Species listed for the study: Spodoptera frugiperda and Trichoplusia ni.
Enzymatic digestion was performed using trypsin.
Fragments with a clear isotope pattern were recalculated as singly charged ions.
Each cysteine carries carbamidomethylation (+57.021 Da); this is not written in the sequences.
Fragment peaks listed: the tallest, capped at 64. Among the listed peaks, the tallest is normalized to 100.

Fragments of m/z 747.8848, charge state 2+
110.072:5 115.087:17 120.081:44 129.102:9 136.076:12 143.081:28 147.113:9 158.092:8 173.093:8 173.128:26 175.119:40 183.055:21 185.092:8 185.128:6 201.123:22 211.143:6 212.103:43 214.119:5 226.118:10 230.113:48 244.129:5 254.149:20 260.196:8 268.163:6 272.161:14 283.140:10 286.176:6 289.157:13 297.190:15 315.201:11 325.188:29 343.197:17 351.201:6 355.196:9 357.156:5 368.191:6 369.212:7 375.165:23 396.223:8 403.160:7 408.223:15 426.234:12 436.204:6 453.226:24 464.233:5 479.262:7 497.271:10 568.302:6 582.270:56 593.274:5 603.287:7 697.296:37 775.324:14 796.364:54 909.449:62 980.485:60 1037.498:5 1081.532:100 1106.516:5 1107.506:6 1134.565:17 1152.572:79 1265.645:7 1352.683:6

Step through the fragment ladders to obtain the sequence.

Precursor (2+) at m/z 747.8848: neutral mass 1493.755 Da.

y series | from C-terminus | start H2O + H+ (19.018):
y1 175.119: +156.101 = R
y3 453.226: +278.107 = a gap consistent with D + Y, or F + M
y4 582.270: +129.044 = E
y5 697.296: +115.026 = D
y6 796.364: +99.068 = V
y7 909.449: +113.085 = L/I
y8 980.485: +71.036 = A
y9 1081.532: +101.047 = T
y10 1152.572: +71.040 = A
y11 1265.645: +113.073 = L/I
y12 1352.683: +87.038 = S
How far from the last y ion to MH+? 142.08 = possibly A + A

The b ions, taken from the N-terminus, build up from a proton (1.007):
b2 143.081: +142.074 = possibly A + A
b3 230.113: +87.032 = S
b4 343.197: +113.084 = L/I

Together the steps give [142.074 Da]SLATALVDE[278.107 Da]R, with each open stretch written as its mass. Read L as L or I.

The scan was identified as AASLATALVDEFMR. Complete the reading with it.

142.074: AA, 142.074 by calculation
278.107: FM, 278.109 by calculation
Peptide mass: 1493.755 Da (calculated).

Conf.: 99%
Annotation:
175.12 y1
453.23 y3
582.27 y4
697.30 y5
796.36 y6
909.45 y7
980.49 y8
1081.53 y9
1152.57 y10
1265.65 y11
1352.68 y12
143.08 b2
230.11 b3
343.20 b4
158.09 y1-NH3
436.20 y3-NH3
1134.57 y10-H2O
212.10 b3-H2O
325.19 b4-H2O
396.22 b5-H2O
497.27 b6-H2O
115.09 a2
315.20 a4
173.09 internal-AT
173.13 internal-SL-CO
185.13 internal-LA
201.12 internal-SL
226.12 internal-ATA-H2O
244.13 internal-ATA
254.15 internal-ASL-H2O
268.16 internal-LAT-H2O
272.16 internal-ASL
286.18 internal-LAT
120.08 imm(F)